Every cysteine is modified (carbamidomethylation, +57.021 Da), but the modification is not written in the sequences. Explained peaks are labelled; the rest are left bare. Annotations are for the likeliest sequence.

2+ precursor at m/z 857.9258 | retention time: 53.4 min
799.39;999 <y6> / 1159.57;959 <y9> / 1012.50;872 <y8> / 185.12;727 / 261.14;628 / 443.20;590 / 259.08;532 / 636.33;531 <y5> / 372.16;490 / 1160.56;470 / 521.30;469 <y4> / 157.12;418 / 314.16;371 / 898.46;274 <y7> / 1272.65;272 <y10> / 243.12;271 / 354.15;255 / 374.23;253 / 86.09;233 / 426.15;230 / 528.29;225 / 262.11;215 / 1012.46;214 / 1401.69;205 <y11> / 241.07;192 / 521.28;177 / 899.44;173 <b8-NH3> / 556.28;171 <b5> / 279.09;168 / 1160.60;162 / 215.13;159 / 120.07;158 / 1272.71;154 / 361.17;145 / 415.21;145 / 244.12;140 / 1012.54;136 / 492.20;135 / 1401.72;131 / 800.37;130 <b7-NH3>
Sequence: ALEELFNVYDFLNK
Confidence in the match: 99%
Modified residues: none
Chemical formula: C81H119N17O24
Calculated mass: 1713.8614 Da
Error: -14.2 ppm
Explained intensity: 38%
Cleavages seen: 8 of 13
Species: Helicobacter pylori
Neutral mass: 1713.837 Da
Residues the ladder does not order: A1-E3, F11-K14

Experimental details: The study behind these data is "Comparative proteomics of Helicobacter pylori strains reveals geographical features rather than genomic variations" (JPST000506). Sample details: organism: Helicobacter pylori. The digesting enzyme was trypsin.